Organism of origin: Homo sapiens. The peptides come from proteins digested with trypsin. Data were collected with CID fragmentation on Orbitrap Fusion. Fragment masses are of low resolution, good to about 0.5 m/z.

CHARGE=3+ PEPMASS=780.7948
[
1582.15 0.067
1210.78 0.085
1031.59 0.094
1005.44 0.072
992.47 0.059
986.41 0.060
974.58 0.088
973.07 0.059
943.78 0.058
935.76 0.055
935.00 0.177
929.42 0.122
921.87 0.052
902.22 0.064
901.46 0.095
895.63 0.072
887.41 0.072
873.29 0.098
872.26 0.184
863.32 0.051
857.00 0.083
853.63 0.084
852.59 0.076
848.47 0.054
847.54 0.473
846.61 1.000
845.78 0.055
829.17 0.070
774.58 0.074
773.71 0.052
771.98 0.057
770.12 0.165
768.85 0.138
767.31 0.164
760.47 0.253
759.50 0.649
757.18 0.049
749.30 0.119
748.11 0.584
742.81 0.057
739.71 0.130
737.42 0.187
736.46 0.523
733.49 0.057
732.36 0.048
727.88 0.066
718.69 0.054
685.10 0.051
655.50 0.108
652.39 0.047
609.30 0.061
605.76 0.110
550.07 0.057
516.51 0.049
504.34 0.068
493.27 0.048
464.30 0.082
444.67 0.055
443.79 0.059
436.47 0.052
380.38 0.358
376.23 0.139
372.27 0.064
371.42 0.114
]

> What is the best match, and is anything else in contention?
(+229.16)-VYQLLPPGIVSGQPGTQK(+229.16)
Conf.: 0.99
Also possible: nothing close

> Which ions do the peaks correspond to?
y1 = 376.23, y5++ = 380.38, a2 = 464.30, y2 = 504.34, y8++ = 516.51, b9++ = 605.76, b10++ = 655.50, b4 = 733.49, y13++ = 748.11, y5 = 759.50, y5 13C = 760.47, b5 = 846.61, b5 13C = 847.54, y6 = 887.41, y8 = 1031.59, b9 = 1210.78

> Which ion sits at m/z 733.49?
Ion b4 is the peak at m/z 733.49: the first 4 residues (VYQL), charge 1+.

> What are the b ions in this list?
b4, b5, b9 and b10.